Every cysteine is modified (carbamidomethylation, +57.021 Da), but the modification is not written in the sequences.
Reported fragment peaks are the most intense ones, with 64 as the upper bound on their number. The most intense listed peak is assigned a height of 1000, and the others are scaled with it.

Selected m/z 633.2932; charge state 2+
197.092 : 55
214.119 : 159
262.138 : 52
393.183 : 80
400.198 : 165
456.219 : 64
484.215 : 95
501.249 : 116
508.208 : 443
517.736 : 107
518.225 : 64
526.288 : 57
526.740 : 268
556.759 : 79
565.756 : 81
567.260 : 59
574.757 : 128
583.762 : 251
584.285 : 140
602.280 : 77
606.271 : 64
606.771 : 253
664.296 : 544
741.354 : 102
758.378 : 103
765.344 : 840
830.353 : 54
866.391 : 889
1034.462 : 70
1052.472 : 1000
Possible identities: unknown
Measured neutral mass: 1264.572 Da

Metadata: The peptides come from proteins digested with trypsin. Acquired on Orbitrap Fusion Lumos with CID.